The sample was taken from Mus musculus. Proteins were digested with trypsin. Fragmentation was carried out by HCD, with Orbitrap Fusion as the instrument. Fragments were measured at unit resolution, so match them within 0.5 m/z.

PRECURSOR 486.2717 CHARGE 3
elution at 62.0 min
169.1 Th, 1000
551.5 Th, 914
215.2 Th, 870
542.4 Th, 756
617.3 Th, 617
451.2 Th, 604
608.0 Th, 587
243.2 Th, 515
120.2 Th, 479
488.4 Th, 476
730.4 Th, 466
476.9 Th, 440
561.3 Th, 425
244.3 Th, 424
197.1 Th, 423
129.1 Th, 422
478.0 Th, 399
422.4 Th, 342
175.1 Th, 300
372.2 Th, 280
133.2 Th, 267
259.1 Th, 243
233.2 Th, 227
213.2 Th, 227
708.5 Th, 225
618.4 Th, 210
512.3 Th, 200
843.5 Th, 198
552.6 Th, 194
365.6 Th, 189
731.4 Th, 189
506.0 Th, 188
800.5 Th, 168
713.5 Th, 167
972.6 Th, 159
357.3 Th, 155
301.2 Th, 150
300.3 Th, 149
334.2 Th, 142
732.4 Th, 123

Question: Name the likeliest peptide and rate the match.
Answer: ELLEELLEGKQR
Confidence: 99%
Close rivals: -

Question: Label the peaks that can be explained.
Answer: y1 = 175.1, a2 = 215.2, b2 = 243.2, y6++ = 365.6, y7++ = 422.4, y4 = 488.4, y9++ = 551.5, y10++ = 608.0, y5 = 617.3, y5 isotope = 618.4, y6-NH3 = 713.5, y6 = 730.4, y6 isotope = 731.4, y7 = 843.5, y8 = 972.6

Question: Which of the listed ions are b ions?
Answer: b2.

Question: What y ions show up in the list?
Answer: y1, y4, y5, y6, y7, y8, y9 and y10.